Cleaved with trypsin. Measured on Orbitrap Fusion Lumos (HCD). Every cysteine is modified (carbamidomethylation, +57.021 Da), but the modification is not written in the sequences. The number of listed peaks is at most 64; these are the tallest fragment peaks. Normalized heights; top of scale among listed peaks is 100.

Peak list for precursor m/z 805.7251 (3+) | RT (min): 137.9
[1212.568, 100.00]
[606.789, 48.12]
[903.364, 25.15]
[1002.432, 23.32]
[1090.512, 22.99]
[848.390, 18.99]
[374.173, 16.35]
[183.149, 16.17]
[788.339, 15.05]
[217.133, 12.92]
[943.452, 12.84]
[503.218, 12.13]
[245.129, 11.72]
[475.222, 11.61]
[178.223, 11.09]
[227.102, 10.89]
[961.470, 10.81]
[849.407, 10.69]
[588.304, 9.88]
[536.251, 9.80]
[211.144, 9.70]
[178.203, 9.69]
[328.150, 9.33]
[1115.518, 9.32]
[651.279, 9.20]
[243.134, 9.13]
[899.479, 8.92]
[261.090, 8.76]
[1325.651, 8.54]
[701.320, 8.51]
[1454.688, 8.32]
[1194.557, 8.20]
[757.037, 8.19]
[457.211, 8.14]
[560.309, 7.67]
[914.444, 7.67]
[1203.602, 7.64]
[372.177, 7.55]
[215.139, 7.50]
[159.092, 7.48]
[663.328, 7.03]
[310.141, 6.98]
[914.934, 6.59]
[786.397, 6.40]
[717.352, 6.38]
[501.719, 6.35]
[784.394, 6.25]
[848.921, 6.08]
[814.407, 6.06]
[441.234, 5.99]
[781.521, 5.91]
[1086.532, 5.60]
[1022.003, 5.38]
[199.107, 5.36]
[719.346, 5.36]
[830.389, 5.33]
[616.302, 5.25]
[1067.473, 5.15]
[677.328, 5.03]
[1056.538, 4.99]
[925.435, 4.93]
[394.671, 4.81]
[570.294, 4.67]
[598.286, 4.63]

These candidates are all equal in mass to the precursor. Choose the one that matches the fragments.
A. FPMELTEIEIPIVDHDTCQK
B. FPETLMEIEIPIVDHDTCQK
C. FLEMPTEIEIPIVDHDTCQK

(B)

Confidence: 95%
Peak assignments:
ion	m/z
int IP-CO	183.149
int PE-CO	199.107
int IP	211.144
int TL	215.139
a2	217.133
int PE	227.102
int EI	243.134
b2	245.129
int ME	261.090
int PET-H2O	310.141
int PET	328.150
int EIE	372.177
b3	374.173
y6 2+	394.671
int PETL	441.234
b4-H2O	457.211
b4	475.222
y8 2+	501.719
int MEIE	503.218
y4	536.251
a5	560.309
b5-H2O	570.294
b5	588.304
y10 2+	606.789
y5	651.279
y11 2+	663.328
int PIVDHD	677.328
int PETLME	701.320
b6	719.346
y13 2+	784.394
y6	788.339
b7-H2O	830.389
b7	848.390
y14 2+	848.921
y7	903.364
y15 2+	914.444
b8-H2O	943.452
b8	961.470
y8	1002.432
b9	1090.512
y9	1115.518
y10-H2O	1194.557
b10	1203.602
y10	1212.568
y11	1325.651
y12	1454.688